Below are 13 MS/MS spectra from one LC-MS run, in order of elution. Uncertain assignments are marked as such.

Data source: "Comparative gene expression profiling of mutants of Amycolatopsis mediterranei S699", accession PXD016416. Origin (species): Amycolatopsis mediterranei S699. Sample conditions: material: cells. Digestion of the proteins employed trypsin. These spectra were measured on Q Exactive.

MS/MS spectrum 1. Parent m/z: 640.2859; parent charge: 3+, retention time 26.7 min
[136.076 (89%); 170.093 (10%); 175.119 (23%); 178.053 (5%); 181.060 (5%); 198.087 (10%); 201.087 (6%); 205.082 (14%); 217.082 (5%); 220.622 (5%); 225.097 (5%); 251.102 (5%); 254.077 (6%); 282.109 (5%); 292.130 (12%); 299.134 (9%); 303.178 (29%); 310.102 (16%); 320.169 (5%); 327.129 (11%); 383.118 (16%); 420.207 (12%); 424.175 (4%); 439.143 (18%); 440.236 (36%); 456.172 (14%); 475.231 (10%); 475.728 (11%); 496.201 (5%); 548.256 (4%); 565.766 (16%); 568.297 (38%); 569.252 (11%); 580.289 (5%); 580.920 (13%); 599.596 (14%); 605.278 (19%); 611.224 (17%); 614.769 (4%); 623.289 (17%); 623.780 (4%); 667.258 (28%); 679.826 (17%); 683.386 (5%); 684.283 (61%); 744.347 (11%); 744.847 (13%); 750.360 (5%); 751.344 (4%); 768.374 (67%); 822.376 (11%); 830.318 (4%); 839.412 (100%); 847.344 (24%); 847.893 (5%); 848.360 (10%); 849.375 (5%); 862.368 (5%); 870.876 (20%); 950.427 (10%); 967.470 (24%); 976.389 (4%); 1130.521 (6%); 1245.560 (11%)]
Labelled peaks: none
Candidates, best first: unidentified
Neutral mass: 1917.836 Da

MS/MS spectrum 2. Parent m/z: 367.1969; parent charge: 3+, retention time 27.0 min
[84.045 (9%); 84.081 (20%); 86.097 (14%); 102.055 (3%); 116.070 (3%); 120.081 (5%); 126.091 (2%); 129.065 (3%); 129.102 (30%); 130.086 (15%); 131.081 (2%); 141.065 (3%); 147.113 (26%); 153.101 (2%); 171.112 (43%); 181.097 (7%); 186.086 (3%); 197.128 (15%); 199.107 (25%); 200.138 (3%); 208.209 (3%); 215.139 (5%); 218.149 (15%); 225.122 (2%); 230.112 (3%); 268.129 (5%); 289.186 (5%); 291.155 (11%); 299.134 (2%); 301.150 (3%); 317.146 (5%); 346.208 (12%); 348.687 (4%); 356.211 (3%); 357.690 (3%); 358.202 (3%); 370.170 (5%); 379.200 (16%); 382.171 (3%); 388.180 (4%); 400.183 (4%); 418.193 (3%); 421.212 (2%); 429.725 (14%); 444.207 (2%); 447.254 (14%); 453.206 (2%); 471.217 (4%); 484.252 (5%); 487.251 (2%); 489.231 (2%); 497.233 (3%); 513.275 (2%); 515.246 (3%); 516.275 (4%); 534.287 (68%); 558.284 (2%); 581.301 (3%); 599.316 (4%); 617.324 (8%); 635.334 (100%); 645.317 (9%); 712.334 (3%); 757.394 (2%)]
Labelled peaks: none
Candidates, best first: unidentified
Neutral mass: 1098.569 Da

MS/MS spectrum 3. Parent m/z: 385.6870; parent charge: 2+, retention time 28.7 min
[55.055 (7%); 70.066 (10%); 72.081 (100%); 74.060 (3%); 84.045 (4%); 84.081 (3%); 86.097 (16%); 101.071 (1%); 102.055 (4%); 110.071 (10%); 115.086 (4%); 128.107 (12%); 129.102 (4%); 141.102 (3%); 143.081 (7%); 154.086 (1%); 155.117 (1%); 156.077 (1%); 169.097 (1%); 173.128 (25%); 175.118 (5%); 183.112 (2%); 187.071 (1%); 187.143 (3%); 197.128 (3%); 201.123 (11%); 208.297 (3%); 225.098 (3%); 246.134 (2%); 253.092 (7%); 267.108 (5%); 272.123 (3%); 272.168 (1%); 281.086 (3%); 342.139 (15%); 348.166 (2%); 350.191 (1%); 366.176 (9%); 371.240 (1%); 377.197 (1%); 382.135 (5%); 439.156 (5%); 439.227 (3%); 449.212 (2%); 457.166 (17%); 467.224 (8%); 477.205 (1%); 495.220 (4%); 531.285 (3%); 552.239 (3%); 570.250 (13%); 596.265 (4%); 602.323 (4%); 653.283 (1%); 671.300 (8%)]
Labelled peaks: 342.139: y3 +HEG, 457.166: y4 +D, 570.250: y5 +I, 671.300: y6 +T, 201.123: b2 +VT, 187.071: y2-18, 439.156: y4-18, 552.239: y5-18, 653.283: y6-18, 183.112: b2-18, 173.128: a2, 225.098: internal-DH-28, 253.092: internal-DH, 267.108: internal-HE, 366.176: internal-IDH, 382.135: internal-DHE, 467.224: internal-TIDH, 495.220: internal-IDHE, 72.081: imm(V), 74.060: imm(T), 84.045: imm(E-18), 86.097: imm(L/I), 102.055: imm(E), 110.071: imm(H)
Candidates, best first:
  VTIDHEG: 0.95
Calculated monoisotopic mass: 769.3606 Da
Neutral mass: 769.359 Da
Stretches of unproven order: H5-G7

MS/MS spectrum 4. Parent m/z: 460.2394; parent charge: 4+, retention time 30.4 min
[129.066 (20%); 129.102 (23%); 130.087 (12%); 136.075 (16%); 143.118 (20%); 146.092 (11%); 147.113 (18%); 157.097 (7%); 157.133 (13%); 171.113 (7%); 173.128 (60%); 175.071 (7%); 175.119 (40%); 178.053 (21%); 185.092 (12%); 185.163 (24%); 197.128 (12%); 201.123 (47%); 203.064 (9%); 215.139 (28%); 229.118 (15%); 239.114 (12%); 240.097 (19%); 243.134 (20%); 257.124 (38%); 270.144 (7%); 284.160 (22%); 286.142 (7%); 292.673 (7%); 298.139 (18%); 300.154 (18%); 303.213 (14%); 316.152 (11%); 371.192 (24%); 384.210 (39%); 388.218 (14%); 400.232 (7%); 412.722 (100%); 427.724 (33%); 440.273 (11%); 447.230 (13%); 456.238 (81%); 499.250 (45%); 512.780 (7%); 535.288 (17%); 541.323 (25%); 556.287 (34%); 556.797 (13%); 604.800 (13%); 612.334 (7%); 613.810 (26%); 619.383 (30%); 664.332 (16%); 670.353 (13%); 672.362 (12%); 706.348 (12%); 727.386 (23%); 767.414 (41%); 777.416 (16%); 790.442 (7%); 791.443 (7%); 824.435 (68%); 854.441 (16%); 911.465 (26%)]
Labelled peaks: none
Candidates, best first: no confident match
Neutral mass: 1836.928 Da

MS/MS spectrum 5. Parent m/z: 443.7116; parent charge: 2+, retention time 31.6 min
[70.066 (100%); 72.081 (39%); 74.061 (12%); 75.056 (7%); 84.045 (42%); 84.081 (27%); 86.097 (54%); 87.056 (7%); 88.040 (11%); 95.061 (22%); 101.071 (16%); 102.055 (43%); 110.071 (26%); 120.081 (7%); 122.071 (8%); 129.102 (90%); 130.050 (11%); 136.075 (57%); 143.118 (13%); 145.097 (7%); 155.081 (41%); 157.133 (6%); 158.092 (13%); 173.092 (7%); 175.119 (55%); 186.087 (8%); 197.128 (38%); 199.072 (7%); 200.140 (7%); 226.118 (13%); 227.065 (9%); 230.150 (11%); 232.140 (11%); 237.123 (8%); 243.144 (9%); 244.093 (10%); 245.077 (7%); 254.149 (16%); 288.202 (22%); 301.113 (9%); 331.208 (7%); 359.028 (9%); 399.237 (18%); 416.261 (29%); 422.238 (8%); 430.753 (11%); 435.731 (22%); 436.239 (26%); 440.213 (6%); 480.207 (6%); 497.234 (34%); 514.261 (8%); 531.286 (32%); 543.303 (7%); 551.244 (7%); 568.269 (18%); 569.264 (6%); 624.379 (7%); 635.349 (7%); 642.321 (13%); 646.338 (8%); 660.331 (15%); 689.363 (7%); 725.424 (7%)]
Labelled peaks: none
Candidates, best first: no peptide assigned
Neutral mass: 885.409 Da

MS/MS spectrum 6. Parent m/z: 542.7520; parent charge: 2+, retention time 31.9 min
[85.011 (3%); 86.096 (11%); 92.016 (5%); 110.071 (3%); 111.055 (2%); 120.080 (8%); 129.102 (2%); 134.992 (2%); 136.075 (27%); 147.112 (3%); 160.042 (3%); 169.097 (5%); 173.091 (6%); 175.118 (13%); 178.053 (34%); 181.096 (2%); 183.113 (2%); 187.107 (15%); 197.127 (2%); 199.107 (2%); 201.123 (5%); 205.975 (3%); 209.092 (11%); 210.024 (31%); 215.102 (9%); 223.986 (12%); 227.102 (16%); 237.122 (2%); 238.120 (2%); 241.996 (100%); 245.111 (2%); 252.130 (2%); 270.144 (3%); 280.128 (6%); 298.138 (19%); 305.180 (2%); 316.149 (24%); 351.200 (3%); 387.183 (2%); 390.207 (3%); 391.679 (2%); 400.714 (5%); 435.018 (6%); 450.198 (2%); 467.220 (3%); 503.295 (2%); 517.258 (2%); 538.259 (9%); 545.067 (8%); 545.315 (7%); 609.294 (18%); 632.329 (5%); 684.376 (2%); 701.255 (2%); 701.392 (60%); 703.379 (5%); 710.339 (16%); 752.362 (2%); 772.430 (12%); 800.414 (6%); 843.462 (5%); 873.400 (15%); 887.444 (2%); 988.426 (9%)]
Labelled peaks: none
Candidates, best first: not identified
Neutral mass: 1083.489 Da

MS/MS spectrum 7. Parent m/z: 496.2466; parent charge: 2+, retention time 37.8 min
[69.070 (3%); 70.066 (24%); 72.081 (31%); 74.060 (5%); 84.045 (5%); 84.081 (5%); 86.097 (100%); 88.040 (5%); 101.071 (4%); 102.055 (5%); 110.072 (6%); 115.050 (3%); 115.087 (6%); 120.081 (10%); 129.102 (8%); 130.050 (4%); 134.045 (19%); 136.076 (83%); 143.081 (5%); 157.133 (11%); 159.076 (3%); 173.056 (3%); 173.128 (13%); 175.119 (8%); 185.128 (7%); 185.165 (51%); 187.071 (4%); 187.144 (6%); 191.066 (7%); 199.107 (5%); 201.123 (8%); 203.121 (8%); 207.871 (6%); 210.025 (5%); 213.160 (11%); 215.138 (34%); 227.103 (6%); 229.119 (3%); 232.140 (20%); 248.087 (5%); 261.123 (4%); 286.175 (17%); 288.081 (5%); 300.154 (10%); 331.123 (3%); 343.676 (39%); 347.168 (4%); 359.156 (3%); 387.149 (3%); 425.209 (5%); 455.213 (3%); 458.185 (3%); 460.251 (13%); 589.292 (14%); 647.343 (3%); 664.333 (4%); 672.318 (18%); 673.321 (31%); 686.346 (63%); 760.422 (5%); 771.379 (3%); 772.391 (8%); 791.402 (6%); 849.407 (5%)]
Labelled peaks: 175.119: y1 +R, 232.140: y2 +G, 347.168: y3 +D, 460.251: y4 +L, 589.292: y5 +E, 686.346: y6 +P, 343.676: y6^2, 849.407: y7 +Y, 425.209: y7^2, 143.081: b2 +AA, 115.087: a2, 173.056: internal-DG, 199.107: internal-PE-28, 201.123: internal-LD-28, 227.103: internal-PE, 229.119: internal-LD, 261.123: internal-YP, 455.213: internal-PELD, 70.066: imm(P), 84.045: imm(E-18), 86.097: imm(L/I), 88.040: imm(D), 102.055: imm(E), 136.076: imm(Y)
Candidates, best first:
  AAYPELDGR: 0.98
Calculated monoisotopic mass: 990.4771 Da
Neutral mass: 990.479 Da
Stretches of unproven order: none

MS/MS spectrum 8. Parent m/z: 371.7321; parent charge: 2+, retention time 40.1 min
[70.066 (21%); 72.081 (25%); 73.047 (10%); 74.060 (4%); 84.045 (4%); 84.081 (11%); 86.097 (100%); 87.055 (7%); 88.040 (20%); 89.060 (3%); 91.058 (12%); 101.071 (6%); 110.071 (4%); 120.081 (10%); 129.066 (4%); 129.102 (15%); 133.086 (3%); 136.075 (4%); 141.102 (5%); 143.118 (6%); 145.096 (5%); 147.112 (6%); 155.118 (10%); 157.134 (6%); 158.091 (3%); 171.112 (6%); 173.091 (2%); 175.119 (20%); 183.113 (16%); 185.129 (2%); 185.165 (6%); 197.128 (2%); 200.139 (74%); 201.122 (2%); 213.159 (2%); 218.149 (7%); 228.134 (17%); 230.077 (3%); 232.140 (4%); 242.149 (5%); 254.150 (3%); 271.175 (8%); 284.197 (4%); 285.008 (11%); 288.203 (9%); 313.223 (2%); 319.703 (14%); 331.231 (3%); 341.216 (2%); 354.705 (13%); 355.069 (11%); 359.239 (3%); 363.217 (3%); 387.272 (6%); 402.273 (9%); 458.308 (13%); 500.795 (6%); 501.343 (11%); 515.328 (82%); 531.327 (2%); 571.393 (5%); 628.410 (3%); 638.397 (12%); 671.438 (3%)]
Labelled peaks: 175.119: y1 +R, 288.203: y2 +I, 387.272: y3 +V, 458.308: y4 +A, 515.328: y5 +G, 628.410: y6 +L, 228.134: b2 +NL, 158.091: y1-17, 271.175: y2-17, 87.055: a1, 200.139: a2, 363.217: p-17^2, 101.071: internal-GA-28, 129.066: internal-GA, 143.118: internal-LG-28, 171.112: internal-LG, 185.165: internal-VI-28, 213.159: internal-VI, 242.149: internal-LGA, 284.197: internal-AVI, 341.216: internal-LGAV, 72.081: imm(V), 86.097: imm(L/I)
Candidates, best first:
  NLGAVIR: 0.95
Calculated monoisotopic mass: 741.4497 Da
Neutral mass: 741.450 Da
Stretches of unproven order: none

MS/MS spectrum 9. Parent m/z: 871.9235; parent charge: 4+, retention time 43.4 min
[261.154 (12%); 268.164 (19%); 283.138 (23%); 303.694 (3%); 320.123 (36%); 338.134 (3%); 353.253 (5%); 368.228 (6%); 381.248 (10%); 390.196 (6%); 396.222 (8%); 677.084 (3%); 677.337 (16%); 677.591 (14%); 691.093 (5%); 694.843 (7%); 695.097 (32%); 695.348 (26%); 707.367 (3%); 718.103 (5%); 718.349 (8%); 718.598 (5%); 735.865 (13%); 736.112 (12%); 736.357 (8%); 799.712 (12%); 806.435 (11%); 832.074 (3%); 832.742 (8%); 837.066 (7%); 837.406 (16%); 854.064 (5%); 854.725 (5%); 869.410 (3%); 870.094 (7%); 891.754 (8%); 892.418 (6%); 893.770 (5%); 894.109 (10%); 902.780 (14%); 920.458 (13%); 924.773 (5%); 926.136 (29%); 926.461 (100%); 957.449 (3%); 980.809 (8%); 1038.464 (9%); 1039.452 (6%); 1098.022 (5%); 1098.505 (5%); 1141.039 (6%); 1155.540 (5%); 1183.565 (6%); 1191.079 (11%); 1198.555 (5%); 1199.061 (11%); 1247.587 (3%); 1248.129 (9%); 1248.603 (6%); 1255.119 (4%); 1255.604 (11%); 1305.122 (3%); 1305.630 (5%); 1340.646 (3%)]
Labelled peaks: none
Candidates, best first: no reliable match
Neutral mass: 3483.665 Da

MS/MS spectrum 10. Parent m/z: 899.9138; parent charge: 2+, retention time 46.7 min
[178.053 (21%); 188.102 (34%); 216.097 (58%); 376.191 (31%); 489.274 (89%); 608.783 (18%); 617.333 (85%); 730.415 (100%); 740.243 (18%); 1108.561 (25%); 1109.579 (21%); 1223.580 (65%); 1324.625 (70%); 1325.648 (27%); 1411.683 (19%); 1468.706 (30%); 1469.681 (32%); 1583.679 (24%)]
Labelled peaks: none
Candidates, best first: no confident match
Neutral mass: 1797.813 Da

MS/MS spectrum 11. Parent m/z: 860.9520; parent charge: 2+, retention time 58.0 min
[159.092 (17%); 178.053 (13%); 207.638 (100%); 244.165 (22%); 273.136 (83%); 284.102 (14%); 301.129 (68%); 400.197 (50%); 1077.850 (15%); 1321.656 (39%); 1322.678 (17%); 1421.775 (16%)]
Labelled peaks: 244.165: y2 +PK, 301.129: b2 +NW, 400.197: b3 +V, 284.102: b2-17, 273.136: a2, 159.092: imm(W)
Candidates, best first:
  NWVTSFTEGIAASLPK: 0.60
Neutral mass: 1719.889 Da

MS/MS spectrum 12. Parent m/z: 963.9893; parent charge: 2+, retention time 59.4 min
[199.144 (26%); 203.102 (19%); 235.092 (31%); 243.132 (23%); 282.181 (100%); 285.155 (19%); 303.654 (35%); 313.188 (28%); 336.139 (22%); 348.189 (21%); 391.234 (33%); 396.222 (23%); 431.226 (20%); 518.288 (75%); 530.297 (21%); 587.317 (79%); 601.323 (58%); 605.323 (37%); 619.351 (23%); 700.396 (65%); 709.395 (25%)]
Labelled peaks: none
Candidates, best first: unassigned
Neutral mass: 1925.964 Da

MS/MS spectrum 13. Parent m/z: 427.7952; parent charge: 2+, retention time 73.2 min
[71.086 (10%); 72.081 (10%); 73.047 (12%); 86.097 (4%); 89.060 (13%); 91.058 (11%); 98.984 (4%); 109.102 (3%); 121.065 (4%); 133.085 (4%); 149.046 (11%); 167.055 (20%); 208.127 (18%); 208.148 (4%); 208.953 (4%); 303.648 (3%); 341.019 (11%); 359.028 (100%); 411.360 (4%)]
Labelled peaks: none
Candidates, best first: unassigned
Neutral mass: 853.576 Da